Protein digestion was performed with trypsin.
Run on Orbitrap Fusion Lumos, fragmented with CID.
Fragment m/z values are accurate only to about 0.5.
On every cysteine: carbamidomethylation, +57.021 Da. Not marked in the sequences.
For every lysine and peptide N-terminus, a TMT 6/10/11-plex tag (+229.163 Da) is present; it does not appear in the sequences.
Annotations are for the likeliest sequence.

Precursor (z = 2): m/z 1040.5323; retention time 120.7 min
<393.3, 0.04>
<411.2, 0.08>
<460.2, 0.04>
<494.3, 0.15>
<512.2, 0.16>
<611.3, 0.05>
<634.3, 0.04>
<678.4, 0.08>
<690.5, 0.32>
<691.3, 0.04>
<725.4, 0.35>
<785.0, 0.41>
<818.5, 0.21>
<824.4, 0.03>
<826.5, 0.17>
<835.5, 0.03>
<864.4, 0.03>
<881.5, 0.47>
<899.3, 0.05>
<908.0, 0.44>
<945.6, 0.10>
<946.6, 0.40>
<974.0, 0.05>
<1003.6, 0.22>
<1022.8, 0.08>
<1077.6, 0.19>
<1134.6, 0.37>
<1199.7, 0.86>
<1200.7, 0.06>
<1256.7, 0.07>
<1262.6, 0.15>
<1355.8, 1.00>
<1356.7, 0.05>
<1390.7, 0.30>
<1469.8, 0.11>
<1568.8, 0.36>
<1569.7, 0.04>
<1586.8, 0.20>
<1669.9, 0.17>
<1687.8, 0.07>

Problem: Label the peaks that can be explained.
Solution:
  393.3 b1
  411.2 y4
  494.3 b2
  512.2 y5
  611.3 y6
  690.5 b4
  691.3 b4 13C
  725.4 y7
  818.5 b5
  824.4 y8
  864.4 y9-NH3
  881.5 y9
  946.6 b6
  1003.6 b7
  1077.6 y11
  1134.6 y12
  1199.7 b9
  1200.7 b9 13C
  1256.7 b10
  1262.6 y13
  1355.8 b11
  1356.7 b11 13C
  1390.7 y14
  1469.8 b12
  1568.8 b13
  1586.8 y16
  1669.9 b14 or y17-H2O
  1687.8 y17

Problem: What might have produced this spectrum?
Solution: YTPVQQGPVGVNVTYGGD
Est. probability: 99%

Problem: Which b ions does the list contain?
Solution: b1, b2, b4, b5, b6, b7, b9, b10, b11, b12 and b13.

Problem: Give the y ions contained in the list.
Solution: y4, y5, y6, y7, y8, y9, y11, y12, y13, y14, y16 and y17.

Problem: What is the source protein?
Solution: Filamin-A (FLNA, P21333), residues 937 to 954.

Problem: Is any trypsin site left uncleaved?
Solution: None were missed.